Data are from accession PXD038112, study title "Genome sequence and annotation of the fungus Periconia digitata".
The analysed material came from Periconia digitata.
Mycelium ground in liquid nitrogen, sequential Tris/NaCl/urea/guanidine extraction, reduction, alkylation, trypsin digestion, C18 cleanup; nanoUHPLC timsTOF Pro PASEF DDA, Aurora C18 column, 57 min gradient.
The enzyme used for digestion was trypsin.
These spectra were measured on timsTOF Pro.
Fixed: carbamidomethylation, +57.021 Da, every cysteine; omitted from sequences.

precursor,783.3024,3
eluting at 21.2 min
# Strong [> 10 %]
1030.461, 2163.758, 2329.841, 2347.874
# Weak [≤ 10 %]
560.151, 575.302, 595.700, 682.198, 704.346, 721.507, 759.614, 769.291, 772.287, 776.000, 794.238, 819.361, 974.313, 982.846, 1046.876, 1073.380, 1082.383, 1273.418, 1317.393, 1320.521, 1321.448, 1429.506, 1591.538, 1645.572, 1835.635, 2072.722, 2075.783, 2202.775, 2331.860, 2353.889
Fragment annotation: 575.302 -> y5+, 704.346 -> y6+, 819.361 -> y7+, 1030.461 -> y9+, 1591.538 -> y13+, 1046.876 -> y17++, 2163.758 -> y18+, 1082.383 -> y18++, 759.614 -> y19+++, 2072.722 -> b18+, 1073.380 -> y18-H2O++, 2347.874 -> precursor+
Leading candidate: ALAEENEYDTEPNDEGEIEK and an iron(III) ion in place of three protons (+52.911 Da), position not fixed by the fragments
Estimated confidence: possible, 40%
Observed mass: 2346.885 Da